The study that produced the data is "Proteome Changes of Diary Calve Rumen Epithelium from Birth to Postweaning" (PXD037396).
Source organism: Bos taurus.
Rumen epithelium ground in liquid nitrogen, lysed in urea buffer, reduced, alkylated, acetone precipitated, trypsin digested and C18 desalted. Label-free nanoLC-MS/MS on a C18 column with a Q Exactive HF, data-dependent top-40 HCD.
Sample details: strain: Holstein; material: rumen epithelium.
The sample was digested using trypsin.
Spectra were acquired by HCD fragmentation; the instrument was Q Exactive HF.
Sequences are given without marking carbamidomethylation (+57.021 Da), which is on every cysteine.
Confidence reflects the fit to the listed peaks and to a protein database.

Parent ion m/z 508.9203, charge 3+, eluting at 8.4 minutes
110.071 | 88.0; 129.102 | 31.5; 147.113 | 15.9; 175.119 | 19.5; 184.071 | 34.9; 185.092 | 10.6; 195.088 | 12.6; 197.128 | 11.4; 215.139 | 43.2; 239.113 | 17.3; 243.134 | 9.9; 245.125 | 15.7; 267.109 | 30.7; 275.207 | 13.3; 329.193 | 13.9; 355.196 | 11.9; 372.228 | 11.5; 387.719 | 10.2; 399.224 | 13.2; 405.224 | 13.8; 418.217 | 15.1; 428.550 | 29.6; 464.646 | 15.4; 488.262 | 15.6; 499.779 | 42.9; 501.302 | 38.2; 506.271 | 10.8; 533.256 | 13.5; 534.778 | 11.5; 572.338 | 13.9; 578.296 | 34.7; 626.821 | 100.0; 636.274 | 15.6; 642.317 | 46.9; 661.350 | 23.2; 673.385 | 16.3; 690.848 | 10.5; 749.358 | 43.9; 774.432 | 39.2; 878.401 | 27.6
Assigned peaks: 175.119 y1, 399.224 y8++, 534.778 y11++, 578.296 y12++, 626.821 y13++, 690.848 y15++, 245.125 y2-NH3, 184.071 b3-H2O
Peptide matches:
1. GSGAPSAAEGPGRPASR 90%
Chemical formula: C61H101N23O23 | Mass error: -3.3 ppm | Explained intensity: 24% | Backbone bonds with an ion: 6 of 16 | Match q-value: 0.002 | Protein: Tankyrase 1 binding protein 1 (TNKS1BP1, A0A3Q1N4H7) | Location: 649-665 | Organism: Bos taurus | Precursor neutral mass: 1523.739 Da
Probable co-eluting peptide: HGPLTADGTTAPEKK/3 at m/z 508.27, with 147.113 y1, 195.088 b2, 275.207 y2, 405.224 b4, 501.302 y4, 506.271 b5, 572.338 y5, 673.385 y6, 749.358 b8, 774.432 y7